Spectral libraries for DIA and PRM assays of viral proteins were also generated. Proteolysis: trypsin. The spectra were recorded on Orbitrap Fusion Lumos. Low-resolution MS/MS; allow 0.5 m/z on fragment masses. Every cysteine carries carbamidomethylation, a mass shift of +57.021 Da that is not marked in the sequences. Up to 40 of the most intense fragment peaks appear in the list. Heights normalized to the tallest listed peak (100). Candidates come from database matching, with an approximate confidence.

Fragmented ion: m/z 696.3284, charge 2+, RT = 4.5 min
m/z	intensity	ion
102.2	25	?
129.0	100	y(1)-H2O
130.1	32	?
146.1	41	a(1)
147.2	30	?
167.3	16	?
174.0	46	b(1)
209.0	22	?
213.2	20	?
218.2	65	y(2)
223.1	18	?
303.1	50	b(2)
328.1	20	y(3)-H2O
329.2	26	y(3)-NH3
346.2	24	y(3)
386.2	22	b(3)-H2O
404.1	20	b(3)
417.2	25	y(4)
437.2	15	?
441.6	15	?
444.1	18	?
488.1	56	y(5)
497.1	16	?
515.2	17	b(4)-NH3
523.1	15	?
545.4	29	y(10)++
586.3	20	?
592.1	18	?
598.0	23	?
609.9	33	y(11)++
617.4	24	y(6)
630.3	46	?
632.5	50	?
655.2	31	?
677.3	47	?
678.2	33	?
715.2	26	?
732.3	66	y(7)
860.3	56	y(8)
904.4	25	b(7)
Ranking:
1. [Acetyl]-METQKDEAAQAK, 0.99
Calculated mass: 1390.6398 Da; Neutral mass: 1390.642 Da; Order not shown by the fragments: A11-K12